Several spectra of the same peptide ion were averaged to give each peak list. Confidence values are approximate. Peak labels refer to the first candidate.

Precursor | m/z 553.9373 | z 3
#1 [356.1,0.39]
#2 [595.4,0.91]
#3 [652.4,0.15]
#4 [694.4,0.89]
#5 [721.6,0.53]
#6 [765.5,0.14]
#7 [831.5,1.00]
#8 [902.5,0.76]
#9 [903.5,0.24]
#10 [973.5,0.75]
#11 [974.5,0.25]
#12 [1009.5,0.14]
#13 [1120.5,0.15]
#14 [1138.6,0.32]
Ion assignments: y5 (595.4), y6 +V (694.4), y7 +H (831.5), y8 +A (902.5), y9 +A (973.5), y13-H2O(2+) (721.6), y8 iso1 (903.5), y9 iso1 (974.5)
Candidate: SLEEDIAAHVTGDFR (0.90)
Modifications: none; Bond coverage: 5 of 14; Stretches of unproven order: S1-I6, T11-R15

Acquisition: The sample was sourced from Zea mays. Tandem mass spectra were obtained by HCD. Expect fragment mass errors of up to 0.5 m/z.